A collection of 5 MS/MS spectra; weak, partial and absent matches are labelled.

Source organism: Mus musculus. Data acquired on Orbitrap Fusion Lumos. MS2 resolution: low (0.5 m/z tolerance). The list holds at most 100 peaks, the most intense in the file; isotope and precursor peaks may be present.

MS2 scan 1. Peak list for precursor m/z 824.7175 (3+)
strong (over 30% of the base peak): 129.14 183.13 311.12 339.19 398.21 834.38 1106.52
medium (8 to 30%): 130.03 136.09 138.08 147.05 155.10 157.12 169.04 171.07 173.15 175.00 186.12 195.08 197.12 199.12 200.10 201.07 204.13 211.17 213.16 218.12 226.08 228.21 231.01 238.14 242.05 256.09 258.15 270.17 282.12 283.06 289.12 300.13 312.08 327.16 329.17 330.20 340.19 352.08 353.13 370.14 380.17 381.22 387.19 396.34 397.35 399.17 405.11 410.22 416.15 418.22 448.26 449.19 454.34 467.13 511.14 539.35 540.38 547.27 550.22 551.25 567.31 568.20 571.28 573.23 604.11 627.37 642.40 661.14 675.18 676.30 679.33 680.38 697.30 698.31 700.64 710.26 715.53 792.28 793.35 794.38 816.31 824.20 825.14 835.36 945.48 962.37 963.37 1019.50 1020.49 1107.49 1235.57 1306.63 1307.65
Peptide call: [Ammonia-loss]-QAQSSTEIPLQAESGQGTEEEAAK
Assignment confidence: 99%
Cleavages seen: 15 of 23
Source protein: A-kinase anchor protein 12 (Akap12, Q9WTQ5)
Measured neutral mass: 2471.131 Da
Peak assignments:
y1: 147.05
y2: 218.12
y3: 289.12
y4: 418.22
y5: 547.27
y6: 676.30
y8: 834.38
y9: 962.37
y10: 1019.50
y11: 1106.52
y12: 1235.57
y13: 1306.63
b2: 183.13
b3: 311.12
b4: 398.21
y1-H2O: 129.14
y9-NH3: 945.48
b4-H2O: 380.17
b7-H2O: 697.30
a2: 155.10
b4 isotope: 399.17
y8 isotope: 835.36
y9 isotope: 963.37
y11 isotope: 1107.49
y13 isotope: 1307.65

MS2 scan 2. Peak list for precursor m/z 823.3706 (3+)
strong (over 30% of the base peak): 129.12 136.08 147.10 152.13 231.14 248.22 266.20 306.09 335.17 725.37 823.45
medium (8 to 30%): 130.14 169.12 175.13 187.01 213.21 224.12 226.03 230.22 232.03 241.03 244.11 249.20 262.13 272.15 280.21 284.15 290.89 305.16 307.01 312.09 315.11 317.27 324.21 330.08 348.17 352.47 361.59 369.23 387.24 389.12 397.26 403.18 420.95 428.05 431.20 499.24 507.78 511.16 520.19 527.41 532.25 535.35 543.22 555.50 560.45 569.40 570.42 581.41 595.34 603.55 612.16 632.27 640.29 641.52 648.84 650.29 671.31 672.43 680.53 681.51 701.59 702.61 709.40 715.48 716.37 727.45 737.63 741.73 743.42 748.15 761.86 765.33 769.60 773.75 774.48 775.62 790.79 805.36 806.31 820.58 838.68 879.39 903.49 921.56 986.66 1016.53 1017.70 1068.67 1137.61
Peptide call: KHS[Phospho]PGEITGPGGHFM[Oxidation]TSDSSLTK with an M+1 precursor
Assignment confidence: 95%
Cleavages seen: 6 of 22
Source protein: Microtubule-associated protein 1A (Map1a, Q9QYR6)
Measured neutral mass: 2467.090 Da (M+1 peak)
Peak assignments:
y1: 147.10
y2: 248.22
y5: 535.35
y6: 650.29
y15++: 769.60
b2: 266.20
y1-H2O: 129.12
y2-H2O: 230.22
y2-NH3: 231.14
b3-H3PO4: 335.17
p-H3PO4+++: 790.79

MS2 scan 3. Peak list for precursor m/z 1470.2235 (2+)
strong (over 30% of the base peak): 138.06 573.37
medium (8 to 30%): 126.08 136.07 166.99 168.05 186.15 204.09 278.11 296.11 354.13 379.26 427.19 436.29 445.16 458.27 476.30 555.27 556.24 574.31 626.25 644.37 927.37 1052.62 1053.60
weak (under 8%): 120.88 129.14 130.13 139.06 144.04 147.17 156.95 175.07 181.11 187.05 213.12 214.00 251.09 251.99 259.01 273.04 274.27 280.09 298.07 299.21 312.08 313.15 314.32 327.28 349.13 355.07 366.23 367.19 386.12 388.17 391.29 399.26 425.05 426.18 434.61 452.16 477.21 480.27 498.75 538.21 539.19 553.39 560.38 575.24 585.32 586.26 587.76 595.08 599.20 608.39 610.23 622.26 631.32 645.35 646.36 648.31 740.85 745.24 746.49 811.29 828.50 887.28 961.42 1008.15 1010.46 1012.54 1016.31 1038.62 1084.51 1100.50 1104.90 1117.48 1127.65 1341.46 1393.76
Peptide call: unidentified
Measured neutral mass: 2938.432 Da

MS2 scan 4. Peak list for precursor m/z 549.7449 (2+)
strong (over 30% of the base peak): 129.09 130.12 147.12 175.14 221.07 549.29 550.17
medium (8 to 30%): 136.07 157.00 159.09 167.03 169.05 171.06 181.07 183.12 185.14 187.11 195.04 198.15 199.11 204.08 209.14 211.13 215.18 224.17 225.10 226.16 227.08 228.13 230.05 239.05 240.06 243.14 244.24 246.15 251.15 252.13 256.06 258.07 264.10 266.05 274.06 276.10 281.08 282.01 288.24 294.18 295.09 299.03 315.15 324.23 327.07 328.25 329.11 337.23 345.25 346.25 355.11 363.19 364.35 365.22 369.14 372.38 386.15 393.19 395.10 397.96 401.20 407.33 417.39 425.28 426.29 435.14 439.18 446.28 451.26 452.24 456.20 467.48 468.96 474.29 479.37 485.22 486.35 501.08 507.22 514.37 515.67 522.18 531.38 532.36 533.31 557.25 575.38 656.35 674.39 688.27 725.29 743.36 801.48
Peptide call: AGAKAAGESS[Phospho]K[Acetyl]
Assignment confidence: 55%
Other contenders: AGAKAAGES[Phospho]SK[Acetyl], probability 40%
Too few site-determining ions to place the modification firmly.
Source protein: Oligodendrocyte transcription factor 3 (Olig3, Q6PFG8)
Measured neutral mass: 1097.475 Da
Peak assignments (best match):
y5++: 315.15
y10++: 514.37
b2: 129.09
b8: 656.35
b9: 743.36
y2-H3PO4: 258.07
y3-H3PO4: 345.25
y4-H3PO4: 474.29
y8-H3PO4: 801.48

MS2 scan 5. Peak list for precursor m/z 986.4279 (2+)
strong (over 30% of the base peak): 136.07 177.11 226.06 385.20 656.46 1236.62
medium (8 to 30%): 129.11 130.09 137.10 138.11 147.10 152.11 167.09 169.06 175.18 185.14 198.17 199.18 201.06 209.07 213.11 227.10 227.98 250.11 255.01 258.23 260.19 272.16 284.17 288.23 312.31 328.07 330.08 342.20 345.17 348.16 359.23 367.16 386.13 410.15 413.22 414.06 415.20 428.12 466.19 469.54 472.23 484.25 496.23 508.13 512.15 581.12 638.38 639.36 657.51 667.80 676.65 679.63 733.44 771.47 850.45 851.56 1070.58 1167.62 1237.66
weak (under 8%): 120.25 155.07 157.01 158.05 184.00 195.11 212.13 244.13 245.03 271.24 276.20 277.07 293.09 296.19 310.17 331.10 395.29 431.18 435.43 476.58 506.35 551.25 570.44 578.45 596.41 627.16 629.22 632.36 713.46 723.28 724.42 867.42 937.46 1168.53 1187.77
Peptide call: [Gln->pyro-Glu]-QPGFPQPS[Phospho]PSDDPSLSPR
Assignment confidence: 98%
Cleavages seen: 10 of 17
Source protein: Protein phosphatase 1 regulatory subunit 14A (Ppp1r14a, Q91VC7)
Measured neutral mass: 1970.841 Da
Peak assignments:
y1: 175.18
y2: 272.16
y3: 359.23
y4: 472.23
y6: 656.46
y7: 771.47
y10: 1070.58
y12++: 667.80
b2: 209.07
b4: 413.22
b6: 638.38
y3-NH3: 342.20
y11-H3PO4++: 570.44
y12-H3PO4: 1236.62
b4-H2O: 395.29
a4: 385.20
immonium F: 120.25
b4 isotope: 414.06
y6 isotope: 657.51